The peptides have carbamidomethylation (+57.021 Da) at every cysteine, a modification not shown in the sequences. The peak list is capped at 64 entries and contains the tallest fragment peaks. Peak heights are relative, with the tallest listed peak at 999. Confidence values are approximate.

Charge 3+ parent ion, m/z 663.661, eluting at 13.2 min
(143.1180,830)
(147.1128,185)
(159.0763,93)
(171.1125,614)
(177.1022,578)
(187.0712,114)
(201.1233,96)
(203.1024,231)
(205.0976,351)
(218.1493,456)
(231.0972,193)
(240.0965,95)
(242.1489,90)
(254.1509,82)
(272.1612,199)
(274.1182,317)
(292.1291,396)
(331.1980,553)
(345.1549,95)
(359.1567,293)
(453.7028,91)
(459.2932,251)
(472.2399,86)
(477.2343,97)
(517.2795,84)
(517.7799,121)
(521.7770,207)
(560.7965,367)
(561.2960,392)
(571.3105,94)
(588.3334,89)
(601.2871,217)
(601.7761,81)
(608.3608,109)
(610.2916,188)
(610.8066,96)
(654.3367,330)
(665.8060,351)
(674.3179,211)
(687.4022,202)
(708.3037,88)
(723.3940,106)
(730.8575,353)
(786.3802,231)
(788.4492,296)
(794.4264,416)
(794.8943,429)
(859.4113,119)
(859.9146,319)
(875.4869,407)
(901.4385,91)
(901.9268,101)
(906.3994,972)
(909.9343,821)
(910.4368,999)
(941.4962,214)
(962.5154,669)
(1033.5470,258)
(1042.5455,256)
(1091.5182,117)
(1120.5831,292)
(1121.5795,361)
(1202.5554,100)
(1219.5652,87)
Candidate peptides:
1. AVTEQLQQGKPTCASGDAK (prob. 99%)
Mods: only the fixed ones
Molecular formula: C81H137N25O31S
Intensity explained: 52%
Cleavages seen: 12 of 18
From protein: Nischarin (NISCH, Q9Y2I1)
Residues: 156-174
Taxon: Homo sapiens
Fragment matches: y1 147.11; y2 218.15; y5 477.23; y7 708.30; y9 906.40; y9²⁺ 453.70; y11 1091.52; y12 1219.57; y12²⁺ 610.29; y13²⁺ 674.32; y14²⁺ 730.86; y15²⁺ 794.89; y16²⁺ 859.41; y17²⁺ 909.93; b2 171.11; b3 272.16; y2-NH3 201.12; y12-NH3 1202.56; y12-H2O²⁺ 601.29; y12-NH3²⁺ 601.78; y13-NH3²⁺ 665.81; y15-NH3²⁺ 786.38; b3-H2O 254.15; a2 143.12; internal AS 159.08; internal DA 187.07; internal TE-CO 203.10; internal TE 231.10; internal QL 242.15; internal TEQ 359.16; internal TEQL 472.24; y17²⁺ M+1 910.44

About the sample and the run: Sample origin: Homo sapiens. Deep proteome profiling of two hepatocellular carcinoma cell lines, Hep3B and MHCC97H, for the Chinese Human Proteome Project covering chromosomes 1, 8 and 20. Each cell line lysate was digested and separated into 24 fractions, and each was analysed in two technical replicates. Experimental condition: run type: fraction series; strain: Hep3B; material: cells; health: hepatocellular carcinoma; method: Q Exactive, data-dependent LC-MS/MS; fraction: fraction 23. Spectra were acquired by HCD fragmentation.